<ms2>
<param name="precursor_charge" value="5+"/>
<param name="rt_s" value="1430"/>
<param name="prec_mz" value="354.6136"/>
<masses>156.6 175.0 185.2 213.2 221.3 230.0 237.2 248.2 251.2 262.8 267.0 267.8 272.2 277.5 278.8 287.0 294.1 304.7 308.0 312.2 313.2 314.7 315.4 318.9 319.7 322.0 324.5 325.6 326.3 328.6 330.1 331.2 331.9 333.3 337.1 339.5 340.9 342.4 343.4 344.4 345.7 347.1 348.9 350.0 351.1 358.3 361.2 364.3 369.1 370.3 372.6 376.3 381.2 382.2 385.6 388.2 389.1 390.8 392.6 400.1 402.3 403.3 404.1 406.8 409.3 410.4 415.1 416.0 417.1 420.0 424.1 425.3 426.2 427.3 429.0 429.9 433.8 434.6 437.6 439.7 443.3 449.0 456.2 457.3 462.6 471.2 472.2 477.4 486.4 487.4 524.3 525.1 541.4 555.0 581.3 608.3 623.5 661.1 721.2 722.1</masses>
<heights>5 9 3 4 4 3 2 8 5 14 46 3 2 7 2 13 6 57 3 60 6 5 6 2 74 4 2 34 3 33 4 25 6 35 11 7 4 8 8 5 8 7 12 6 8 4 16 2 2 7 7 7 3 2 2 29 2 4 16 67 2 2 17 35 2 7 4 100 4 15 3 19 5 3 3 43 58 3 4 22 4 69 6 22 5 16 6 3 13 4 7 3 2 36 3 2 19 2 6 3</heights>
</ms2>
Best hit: (+229.16)-GLAHLHIHHVIHR
How sure: 99%
Elemental formula: C78[13C]4H130N27[15N]O16
Intensity explained: 57%
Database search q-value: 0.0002
Fragment ions:
175.0  y1
312.2  y2
425.3  y3
524.3  y4
262.8  y4^2
331.2  y5^2
267.0  y6^3
388.2  y9^3
433.8  y10^3
457.3  y11^3
471.2  b3
608.3  b4
361.2  b5^2
429.9  b6^2
486.4  b7^2
555.0  b8^2
623.5  b9^2
416.0  b9^3
449.0  b10^3
287.0  b1 or b6^3
304.7  b4^2 or y7^3
400.1  b2 or y6^2
426.2  y3 iso1
472.2  b3 iso1
525.1  y4 iso1

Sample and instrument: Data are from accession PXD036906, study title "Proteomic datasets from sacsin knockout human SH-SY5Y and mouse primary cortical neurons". Organism(s): Mus musculus. The protease here was trypsin. The fragments were produced by CID. Fragment m/z values are accurate only to about 0.5.